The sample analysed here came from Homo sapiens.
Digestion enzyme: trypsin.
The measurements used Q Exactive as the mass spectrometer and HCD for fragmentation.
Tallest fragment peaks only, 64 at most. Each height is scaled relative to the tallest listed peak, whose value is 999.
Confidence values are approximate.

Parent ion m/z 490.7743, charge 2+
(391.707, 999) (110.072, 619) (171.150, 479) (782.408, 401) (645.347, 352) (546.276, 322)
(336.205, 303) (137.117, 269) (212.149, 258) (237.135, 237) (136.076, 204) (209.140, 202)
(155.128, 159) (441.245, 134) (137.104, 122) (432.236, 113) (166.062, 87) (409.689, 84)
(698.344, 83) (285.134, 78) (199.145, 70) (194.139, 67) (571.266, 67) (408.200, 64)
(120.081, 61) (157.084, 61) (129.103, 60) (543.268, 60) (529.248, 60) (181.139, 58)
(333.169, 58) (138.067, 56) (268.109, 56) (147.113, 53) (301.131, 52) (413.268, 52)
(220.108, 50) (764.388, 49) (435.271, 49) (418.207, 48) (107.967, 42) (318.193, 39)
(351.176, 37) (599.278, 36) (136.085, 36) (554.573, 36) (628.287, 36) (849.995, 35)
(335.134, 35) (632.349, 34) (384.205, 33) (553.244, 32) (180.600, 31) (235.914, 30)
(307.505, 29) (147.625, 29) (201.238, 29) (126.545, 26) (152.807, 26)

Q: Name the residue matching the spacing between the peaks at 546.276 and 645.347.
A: A gap of 99.071 fits valine (V), residue mass 99.068.

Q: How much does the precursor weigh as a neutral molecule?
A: Applying (m/z − 1.00728) × 2 yields 979.534 Da.

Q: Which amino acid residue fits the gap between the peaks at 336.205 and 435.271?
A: The step is 99.066; valine (V) has residue mass 99.068 and matches it.

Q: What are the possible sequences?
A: VVHVNGYGK(+8.01) (confidence 0.99)

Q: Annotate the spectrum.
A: Imm-H = 110.072, Imm-Y = 136.076, y1-H2O = 137.117, y1 = 155.128, a2 = 171.150, y2-H2O = 194.139, b2 = 199.145, internal-VH-CO = 209.140, y2 = 212.149, internal-VH = 237.135, b3-H2O = 318.193, internal-NGY = 335.134, b3 = 336.205, internal-HVN = 351.176, y7++ = 391.707, internal-HVNG = 408.200, y4 = 432.236, b4 = 435.271, y8++ = 441.245, y5-NH3 = 529.248, y5 = 546.276, y6 = 645.347, y7 = 782.408

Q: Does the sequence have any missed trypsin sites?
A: None.